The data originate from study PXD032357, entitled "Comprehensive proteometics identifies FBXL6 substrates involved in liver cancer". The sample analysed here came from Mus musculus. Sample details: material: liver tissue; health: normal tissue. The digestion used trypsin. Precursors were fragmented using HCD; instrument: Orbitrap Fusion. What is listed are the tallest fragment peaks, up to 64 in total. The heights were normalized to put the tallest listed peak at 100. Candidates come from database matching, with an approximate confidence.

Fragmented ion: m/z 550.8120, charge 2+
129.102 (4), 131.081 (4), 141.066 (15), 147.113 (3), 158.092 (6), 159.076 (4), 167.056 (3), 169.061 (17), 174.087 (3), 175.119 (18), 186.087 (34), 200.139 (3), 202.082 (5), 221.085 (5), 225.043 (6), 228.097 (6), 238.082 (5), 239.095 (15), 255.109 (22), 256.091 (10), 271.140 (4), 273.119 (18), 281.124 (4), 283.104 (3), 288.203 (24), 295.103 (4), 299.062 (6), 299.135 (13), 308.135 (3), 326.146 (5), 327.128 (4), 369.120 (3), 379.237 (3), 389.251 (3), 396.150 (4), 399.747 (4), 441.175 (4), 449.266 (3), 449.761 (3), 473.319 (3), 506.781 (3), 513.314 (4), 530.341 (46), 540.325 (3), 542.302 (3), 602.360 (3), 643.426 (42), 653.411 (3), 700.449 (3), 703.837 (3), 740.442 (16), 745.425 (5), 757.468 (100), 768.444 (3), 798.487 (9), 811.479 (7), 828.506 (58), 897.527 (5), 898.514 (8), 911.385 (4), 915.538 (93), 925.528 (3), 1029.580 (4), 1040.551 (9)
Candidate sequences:
* ANSANLK[+114.0429]LR (very high, 99%)
Mods: a diglycine remnant of ubiquitin on K7 | Elemental formula: C45H81N17O15 | Theoretical neutral mass: 1099.6098 Da | Observed mass: 1099.609 Da
Ions assigned: 175.119 y1; 288.203 y2; 530.341 y3; 643.426 y4; 757.468 y5; 379.237 y5++; 828.506 y6; 915.538 y7; 1029.580 y8; 186.087 b2; 273.119 b3; 513.314 y3-NH3; 740.442 y5-NH3; 811.479 y6-NH3; 897.527 y7-H2O; 898.514 y7-NH3; 449.266 y7-H2O++; 449.761 y7-NH3++; 506.781 y8-NH3++; 169.061 b2-NH3; 255.109 b3-H2O; 256.091 b3-NH3; 326.146 b4-H2O; 327.128 b4-NH3; 441.175 b5-NH3; 158.092 a2; 542.302 p-NH3++; 131.081 int. SA-CO; 141.066 int. SA-H2O; 159.076 int. SA; 174.087 int. NS-CO; 202.082 int. NS